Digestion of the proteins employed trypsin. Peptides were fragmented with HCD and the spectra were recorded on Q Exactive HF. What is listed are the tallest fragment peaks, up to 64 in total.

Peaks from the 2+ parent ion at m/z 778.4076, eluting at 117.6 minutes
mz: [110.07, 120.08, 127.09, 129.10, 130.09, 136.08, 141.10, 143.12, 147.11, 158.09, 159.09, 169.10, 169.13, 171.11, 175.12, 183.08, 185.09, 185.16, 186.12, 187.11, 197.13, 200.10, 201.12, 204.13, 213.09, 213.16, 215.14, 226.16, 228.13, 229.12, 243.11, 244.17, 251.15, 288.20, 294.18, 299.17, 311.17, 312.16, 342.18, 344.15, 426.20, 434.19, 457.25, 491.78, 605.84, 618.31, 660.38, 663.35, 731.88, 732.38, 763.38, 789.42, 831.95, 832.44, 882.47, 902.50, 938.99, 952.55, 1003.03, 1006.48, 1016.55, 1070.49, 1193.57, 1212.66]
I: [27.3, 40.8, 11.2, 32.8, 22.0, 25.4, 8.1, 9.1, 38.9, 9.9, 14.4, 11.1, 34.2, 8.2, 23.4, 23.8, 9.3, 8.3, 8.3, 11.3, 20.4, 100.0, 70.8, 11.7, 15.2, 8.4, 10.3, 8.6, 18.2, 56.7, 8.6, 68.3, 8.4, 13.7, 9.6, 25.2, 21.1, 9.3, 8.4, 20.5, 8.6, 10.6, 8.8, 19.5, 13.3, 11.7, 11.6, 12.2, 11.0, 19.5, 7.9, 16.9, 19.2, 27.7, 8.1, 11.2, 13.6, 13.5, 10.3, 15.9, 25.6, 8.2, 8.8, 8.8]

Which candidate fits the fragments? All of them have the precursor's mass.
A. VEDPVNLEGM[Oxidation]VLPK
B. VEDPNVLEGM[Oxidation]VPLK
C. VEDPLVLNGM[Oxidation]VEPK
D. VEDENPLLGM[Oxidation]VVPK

Answer: A (VEDPVNLEGM[Oxidation]VLPK). b and y ions matched in the spectrum: 9 for A, 7 for B, 5 for C and 5 for D.

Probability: 99%
Annotated peaks: 147.11 y1; 244.17 y2; 660.38 y6; 789.42 y7; 902.50 y8; 1016.55 y9; 1212.66 y11; 229.12 b2; 344.15 b3; 129.10 y1-H2O; 130.09 y1-NH3; 226.16 y2-H2O; 952.55 y9-CH4SO; 201.12 a2; 311.17 internal PVN; 312.16 internal DPV; 426.20 internal DPVN; 457.25 internal M[Oxidation]VLP